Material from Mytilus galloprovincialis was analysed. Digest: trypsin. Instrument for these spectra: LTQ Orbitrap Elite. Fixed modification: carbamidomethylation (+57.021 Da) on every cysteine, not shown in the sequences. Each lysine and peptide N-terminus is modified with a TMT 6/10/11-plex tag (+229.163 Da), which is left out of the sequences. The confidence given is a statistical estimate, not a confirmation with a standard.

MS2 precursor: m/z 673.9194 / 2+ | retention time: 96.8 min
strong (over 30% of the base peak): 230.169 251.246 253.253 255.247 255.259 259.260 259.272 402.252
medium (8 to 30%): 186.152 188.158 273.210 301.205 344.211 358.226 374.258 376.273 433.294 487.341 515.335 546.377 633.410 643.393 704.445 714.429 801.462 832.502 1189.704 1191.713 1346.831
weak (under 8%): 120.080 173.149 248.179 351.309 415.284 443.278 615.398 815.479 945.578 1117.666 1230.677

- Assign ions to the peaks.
  y1 +K 376.273, y2 +G 433.294, y3 +L 546.377, y4 +S 633.410, y5 +A 704.445, y6 +Q 832.502, y7 +I 945.578, b1 +A 301.205, b2 +T 402.252, b3 +I 515.335, b4 +Q 643.393, b5 +A 714.429, b6 +S 801.462, y2-H2O 415.284, y4-H2O 615.398, y5-NH3^2 344.211, y6-NH3 815.479, a1 273.210, a2 374.258, a3 487.341, parent 1346.831, whole tag 230.169

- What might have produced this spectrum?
  ATIQASLGK - 99%

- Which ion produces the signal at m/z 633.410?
  Peak at m/z 633.410, assigned y4: the last 4 residues (SLGK), charge 1+.

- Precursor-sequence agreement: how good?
  The m/z should be 673.9240 in theory, so the error is -6.9 ppm.

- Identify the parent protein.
  Vitellogenin domain-containing protein (MGAL_10B060088, A0A8B6F476), residues 2896 to 2904.

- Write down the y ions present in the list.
  y1, y2, y3, y4, y5, y6 and y7.